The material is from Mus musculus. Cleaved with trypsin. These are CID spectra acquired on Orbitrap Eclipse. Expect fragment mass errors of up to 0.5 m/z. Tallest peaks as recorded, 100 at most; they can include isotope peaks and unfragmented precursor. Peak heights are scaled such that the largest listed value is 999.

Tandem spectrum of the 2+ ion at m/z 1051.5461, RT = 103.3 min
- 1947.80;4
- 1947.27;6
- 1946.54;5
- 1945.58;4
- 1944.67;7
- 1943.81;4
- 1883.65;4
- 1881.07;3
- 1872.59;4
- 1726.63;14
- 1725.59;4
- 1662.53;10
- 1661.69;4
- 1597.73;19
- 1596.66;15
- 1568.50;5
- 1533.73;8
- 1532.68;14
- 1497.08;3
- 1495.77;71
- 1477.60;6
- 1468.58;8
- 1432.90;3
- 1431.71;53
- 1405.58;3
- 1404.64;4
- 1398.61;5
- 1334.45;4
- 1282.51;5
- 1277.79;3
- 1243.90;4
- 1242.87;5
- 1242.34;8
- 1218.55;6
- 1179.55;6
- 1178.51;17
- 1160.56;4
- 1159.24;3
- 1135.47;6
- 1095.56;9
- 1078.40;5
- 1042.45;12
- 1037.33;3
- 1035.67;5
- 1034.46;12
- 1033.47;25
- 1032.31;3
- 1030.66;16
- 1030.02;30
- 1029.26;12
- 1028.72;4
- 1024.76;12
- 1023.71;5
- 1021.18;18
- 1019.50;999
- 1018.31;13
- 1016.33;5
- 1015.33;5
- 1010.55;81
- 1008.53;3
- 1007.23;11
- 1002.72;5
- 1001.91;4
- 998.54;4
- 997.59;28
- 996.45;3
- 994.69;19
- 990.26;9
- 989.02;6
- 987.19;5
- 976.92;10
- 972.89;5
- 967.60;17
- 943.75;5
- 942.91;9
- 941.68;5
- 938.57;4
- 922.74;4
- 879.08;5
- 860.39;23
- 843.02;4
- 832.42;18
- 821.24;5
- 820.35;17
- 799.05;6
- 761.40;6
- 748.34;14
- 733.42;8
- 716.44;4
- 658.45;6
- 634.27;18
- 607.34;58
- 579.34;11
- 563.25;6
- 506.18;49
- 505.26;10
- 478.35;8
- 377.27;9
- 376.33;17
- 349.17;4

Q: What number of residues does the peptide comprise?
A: It contains 14 residues.

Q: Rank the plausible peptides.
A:
1. [+229.1629]-FETPGVM[+15.9949]QFSVEEK[+229.1629] - confident, 99%

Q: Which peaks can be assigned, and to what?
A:
506.18  b2
607.34  b3
860.39  b6
1495.77  y11